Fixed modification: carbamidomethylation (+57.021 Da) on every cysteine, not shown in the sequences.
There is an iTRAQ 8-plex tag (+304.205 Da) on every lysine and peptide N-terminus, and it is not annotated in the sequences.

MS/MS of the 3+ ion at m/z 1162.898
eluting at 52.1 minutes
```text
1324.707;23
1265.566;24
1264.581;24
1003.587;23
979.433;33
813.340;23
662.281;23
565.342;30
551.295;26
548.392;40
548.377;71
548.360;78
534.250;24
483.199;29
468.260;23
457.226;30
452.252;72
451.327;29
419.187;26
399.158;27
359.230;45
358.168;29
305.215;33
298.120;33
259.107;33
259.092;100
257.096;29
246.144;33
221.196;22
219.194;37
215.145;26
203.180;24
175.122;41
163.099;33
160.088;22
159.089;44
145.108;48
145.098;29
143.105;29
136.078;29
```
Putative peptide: M[+15.9949]PGEDEVADWQGQEWELYLDNLPK
ID confidence: good, 90%
Close rivals: -
Elemental formula: C142[13C]14H232N36[15N]2O50S | Monoisotopic mass: 3485.6911 Da | Matched intensity: 26% | Bonds covered: 6 of 23 | Residues whose order the peaks leave open: P2-E6, V7-D9, W10-Y18, L19-L22
Fragment ions: 136.078 (Y immonium) | 305.215 (tag ion) | 399.158 (internal PGED) | 451.327 (y_1) | 452.252 (b_1) | 548.377 (y_2) | 979.433 (b_6) | 1003.587 (y_6) | 1264.581 (b_9) | 1265.566 (b_9 13C)

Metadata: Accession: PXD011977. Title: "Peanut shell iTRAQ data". Material from Arachis hypogaea was analysed. Recorded for this sample: run type: fraction series; material: shell; extract: high-pH reversed-phase peptide fraction; itraq channels: mixed treatment conditions. enzyme=trypsin. MS instrument: TripleTOF 5600.